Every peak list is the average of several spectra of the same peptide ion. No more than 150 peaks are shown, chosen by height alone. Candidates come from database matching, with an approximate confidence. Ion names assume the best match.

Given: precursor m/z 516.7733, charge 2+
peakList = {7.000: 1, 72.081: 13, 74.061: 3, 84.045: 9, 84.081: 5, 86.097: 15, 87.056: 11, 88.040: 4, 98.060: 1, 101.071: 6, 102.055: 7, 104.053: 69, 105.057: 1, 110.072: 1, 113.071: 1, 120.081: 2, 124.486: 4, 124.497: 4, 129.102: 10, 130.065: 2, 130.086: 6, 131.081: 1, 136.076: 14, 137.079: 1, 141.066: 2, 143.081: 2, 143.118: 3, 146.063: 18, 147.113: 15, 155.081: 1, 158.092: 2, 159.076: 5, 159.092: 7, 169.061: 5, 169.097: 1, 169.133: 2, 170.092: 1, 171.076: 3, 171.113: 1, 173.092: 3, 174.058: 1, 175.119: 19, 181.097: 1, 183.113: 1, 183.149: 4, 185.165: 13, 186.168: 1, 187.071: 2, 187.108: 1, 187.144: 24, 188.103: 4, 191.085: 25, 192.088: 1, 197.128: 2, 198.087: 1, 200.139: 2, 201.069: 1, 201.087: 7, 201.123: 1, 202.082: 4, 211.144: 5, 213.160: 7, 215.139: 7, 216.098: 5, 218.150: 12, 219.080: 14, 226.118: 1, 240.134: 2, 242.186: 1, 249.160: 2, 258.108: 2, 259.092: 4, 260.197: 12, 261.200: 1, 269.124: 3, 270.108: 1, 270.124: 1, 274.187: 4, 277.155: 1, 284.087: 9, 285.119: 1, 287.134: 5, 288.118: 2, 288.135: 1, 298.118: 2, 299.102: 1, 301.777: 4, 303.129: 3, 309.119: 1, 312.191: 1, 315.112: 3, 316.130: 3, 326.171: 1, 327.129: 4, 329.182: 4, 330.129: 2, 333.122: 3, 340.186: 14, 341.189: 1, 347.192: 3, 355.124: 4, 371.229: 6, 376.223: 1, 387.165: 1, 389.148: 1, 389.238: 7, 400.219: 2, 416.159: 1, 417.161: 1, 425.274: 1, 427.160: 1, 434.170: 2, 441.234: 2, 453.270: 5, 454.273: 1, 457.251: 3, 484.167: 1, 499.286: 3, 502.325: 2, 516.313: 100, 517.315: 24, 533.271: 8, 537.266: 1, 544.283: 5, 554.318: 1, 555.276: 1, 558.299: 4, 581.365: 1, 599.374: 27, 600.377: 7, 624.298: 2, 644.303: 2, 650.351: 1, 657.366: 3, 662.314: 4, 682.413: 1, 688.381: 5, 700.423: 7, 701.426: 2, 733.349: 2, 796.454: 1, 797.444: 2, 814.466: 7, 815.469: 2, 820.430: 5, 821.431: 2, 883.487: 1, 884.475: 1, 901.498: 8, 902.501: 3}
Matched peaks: 147.113 y1 +K, 260.197 y2 +L, 389.238 y3 +E, 502.325 y4 +I, 599.374 y5 +P, 700.423 y6 +T, 814.466 y7 +N, 901.498 y8 +S, 219.080 b2 +MS, 333.122 b3 +N, 434.170 b4 +T, 644.303 b6 +PI, 129.102 y1-H2O, 130.086 y1-NH3, 242.186 y2-H2O, 371.229 y3-H2O, 581.365 y5-H2O, 682.413 y6-H2O, 796.454 y7-H2O, 797.444 y7-NH3, 883.487 y8-H2O, 884.475 y8-NH3, 201.069 b2-H2O, 315.112 b3-H2O, 416.159 b4-H2O, 191.085 a2, 285.119 internal SNT-H2O, 303.129 internal SNT, 312.191 internal TPI, 340.186 internal PIE, 441.234 internal TPIE, 453.270 internal PIEL, 74.061 imm T, 84.045 imm E-H2O, 84.081 imm K-NH3, 86.097 imm L/I, 87.056 imm N, 102.055 imm E, 104.053 imm M, 105.057 imm M M+1, 192.088 a2 M+1, 261.200 y2 M+1, 341.189 internal PIE M+1, 454.273 internal PIEL M+1, 600.377 y5 M+1, 701.426 y6 M+1, 815.469 y7 M+1, 902.501 y8 M+1
Proposed peptides: {"MSNTPIELK": "confident, 99%"}
Modifications: none
Theoretical neutral mass: 1031.5321 Da
Backbone bonds with an ion: 8 of 8
Source protein: Septum site-determining protein MinC (minC, P18196)
Residues: 1-9
Residues the ladder does not order: none

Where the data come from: Taxon: Escherichia coli. MS/MS fragmentation: HCD.